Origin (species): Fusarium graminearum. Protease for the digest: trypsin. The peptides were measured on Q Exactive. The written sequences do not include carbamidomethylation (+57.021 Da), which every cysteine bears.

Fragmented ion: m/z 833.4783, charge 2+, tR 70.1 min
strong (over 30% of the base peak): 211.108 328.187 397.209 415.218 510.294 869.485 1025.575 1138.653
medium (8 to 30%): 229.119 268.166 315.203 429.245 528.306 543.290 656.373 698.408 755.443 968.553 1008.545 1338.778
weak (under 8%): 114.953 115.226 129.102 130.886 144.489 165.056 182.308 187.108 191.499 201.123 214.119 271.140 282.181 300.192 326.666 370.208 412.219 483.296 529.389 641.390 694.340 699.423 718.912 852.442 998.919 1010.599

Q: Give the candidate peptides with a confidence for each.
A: [+42.0106]-SVVSLLGVNVLNNPAK
Estimated probability: 0.99
Other candidates: -

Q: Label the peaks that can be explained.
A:
  129.102 y1-H2O
  187.108 int(VS)
  201.123 a2
  211.108 b2-H2O
  214.119 int(VN)
  229.119 b2
  271.140 int(GVN)
  300.192 a3
  315.203 y3
  328.187 b3
  370.208 int(GVNV)
  397.209 b4-H2O
  412.219 y4-NH3
  415.218 b4
  429.245 y4
  510.294 b5-H2O
  528.306 b5
  543.290 y5
  641.390 b6
  656.373 y6
  698.408 b7
  755.443 y7
  869.485 y8
  968.553 y9
  1008.545 y10-NH3
  1010.599 b10
  1025.575 y10
  1138.653 y11
  1338.778 y13

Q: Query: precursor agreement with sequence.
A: The calculated value is m/z 833.4803, and the resulting error is -2.4 ppm.

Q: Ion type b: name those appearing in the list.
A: b2, b3, b4, b5, b6, b7 and b10.

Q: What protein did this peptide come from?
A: Histone chaperone ASF1 (ASF1, Q4IR08, Gibberella zeae), residues 2 to 17.

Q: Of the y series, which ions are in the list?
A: y3, y4, y5, y6, y7, y8, y9, y10, y11 and y13.